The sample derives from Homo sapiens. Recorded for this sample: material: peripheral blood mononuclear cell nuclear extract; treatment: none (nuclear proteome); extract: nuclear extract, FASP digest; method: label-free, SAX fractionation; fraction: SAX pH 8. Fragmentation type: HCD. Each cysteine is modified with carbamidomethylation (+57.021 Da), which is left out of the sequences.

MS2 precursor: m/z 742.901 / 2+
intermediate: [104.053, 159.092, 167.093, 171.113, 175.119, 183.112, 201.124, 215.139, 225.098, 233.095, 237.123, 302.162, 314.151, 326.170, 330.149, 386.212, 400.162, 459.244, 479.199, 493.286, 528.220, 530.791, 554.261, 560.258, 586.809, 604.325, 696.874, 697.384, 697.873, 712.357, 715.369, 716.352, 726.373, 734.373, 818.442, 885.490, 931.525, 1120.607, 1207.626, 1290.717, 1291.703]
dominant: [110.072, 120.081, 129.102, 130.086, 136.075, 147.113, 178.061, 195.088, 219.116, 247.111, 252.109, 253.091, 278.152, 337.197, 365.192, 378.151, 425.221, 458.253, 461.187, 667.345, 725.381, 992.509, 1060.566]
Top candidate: GHGLKPLDIEFMK, almost certain
Modifications: none | Chemical formula: C68H109N17O18S | Theoretical neutral mass: 1483.7857 Da | Source protein: Septin-7 (SEPTIN7, Q16181) | Residues: 169-181 | Protein's organism: Homo sapiens
Assignments:
ion	m/z
b2	195.088
y1-H2O	129.102
b3	252.109
y8	992.509
imm(F)	120.081
b4	365.192
y1	147.113
y2	278.152
imm(H)	110.072
y3	425.221
y5	667.345
y1-NH3	130.086
a4	337.197
b10	1060.566
y11	1290.717
y9	1120.607
b5	493.286
b8	818.442
y4	554.261
b10(2+)	530.791
imm(M)	104.053
a2	167.093
b11	1207.626
internal PLD	326.170
parent-NH3(2+)	734.373
b11(2+)	604.325
internal GL	171.113
b9	931.525